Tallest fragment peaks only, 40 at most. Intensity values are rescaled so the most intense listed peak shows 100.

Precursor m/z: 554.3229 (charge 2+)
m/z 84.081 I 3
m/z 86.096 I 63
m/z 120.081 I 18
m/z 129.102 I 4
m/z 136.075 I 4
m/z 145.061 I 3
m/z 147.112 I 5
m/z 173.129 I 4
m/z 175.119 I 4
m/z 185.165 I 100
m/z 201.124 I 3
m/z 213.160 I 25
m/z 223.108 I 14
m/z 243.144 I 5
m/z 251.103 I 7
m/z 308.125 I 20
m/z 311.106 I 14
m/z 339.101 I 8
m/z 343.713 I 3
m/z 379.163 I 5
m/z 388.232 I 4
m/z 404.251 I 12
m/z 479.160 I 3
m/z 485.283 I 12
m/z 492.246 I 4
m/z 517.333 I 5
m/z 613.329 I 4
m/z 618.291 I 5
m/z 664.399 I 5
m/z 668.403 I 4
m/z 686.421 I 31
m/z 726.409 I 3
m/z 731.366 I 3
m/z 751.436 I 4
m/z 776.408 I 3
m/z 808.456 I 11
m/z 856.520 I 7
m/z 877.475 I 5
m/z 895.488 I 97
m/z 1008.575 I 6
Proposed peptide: VISGSFIGSIK
Confidence: confident, 99%
PTMs: none
Theoretical neutral mass: 1106.6336 Da
Precursor mass error: -2.1 ppm
Matched intensity: 70%
Neutral mass: 1106.631 Da
Residues the ladder does not order: G8-I10
Peaks accounted for:
immonium K-NH3 84.081
immonium L/I 86.096
immonium F 120.081
y1-H2O 129.102
int. SG 145.061
y1 147.112
int. IS-CO 173.129
a2 185.165
int. IS 201.124
b2 213.160
int. SGSF 379.163
y4 404.251
y5 517.333
y6 664.399
y7 751.436
y8 808.456
y9-H2O 877.475
y9 895.488
y10 1008.575

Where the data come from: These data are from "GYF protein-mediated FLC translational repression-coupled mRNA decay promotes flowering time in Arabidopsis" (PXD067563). The biological material was derived from Arabidopsis thaliana. Sample conditions: material: seedlings; time: 1 week old; genotype: wild type; treatment: GFP-Trap pull-down; extract: GFP-Trap immunoprecipitate, on-bead digest. Protease for the digest: trypsin. Instrument: Orbitrap Eclipse, HCD.